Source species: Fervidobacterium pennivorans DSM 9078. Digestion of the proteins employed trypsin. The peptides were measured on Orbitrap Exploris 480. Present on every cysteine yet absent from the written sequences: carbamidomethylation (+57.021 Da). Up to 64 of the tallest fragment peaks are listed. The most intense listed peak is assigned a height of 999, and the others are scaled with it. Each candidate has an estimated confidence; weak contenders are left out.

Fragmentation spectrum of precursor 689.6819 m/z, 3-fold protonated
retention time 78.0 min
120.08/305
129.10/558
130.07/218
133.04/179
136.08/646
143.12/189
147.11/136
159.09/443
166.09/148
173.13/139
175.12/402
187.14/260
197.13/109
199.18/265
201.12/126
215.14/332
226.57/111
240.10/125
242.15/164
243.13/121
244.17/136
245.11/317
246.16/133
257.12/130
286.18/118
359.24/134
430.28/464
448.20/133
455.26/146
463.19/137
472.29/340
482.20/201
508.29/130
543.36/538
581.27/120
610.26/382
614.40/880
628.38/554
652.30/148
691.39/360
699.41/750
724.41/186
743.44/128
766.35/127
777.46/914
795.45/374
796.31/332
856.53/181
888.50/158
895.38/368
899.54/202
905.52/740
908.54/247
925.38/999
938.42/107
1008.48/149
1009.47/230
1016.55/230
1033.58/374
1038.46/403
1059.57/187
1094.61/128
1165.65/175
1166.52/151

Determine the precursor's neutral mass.
2066.024 Da, from (m/z − 1.00728) × 3.

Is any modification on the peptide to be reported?
No.

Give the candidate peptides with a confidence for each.
- SHENLANELCSIAGVPSIR	0.99

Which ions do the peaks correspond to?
[(699.41, "y7"), (628.38, "y6"), (175.12, "y1"), (895.38, "b8"), (472.29, "y4"), (899.54, "y9"), (1059.57, "y10"), (133.04, "imm. C(cam)"), (242.15, "int(IAG)"), (1008.48, "b9"), (652.30, "b6"), (455.26, "y4-17"), (448.20, "b8^2"), (766.35, "b7"), (581.27, "b5"), (286.18, "y5^2")]